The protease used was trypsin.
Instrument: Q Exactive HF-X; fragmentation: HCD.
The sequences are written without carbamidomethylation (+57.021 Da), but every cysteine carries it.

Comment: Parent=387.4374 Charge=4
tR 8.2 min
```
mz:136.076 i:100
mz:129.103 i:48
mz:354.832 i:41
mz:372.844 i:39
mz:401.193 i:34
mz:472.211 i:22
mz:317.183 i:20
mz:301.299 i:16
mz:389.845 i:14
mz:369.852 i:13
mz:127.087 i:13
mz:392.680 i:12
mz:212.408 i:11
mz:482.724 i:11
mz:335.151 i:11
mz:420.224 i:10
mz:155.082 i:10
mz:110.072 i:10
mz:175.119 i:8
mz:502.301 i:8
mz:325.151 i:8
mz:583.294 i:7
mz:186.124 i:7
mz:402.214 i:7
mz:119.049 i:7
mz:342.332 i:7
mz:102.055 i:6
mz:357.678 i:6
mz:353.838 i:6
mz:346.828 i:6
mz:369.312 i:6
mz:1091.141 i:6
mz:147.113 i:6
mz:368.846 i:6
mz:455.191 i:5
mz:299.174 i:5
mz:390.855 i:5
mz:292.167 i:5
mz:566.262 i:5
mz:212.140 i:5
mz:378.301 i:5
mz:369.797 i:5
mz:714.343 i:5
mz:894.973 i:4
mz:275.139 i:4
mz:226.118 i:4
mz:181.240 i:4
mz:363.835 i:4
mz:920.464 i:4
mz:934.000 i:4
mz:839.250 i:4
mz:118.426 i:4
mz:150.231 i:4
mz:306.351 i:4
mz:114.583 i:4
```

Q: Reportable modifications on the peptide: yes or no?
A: No, there is none to report.

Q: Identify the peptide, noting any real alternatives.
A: KYQYYSNKHCR (0.99)

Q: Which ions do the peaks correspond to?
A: 136.076 (imm. Y), 401.193 (y(6)++), 472.211 (y(3)), 392.680 (y(6)-NH3++), 482.724 (y(7)++), 335.151 (y(2)), 420.224 (b(3)), 110.072 (imm. H), 175.119 (y(1)), 583.294 (b(4)), 402.214 (b(3)-H2O), 357.678 (y(5)++), 455.191 (y(3)-NH3), 292.167 (b(2)), 566.262 (b(4)-NH3), 714.343 (y(5)), 275.139 (b(2)-NH3)

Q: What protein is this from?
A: Phospholipase A2, membrane associated (PLA2G2A, P14555), residues 128 to 138.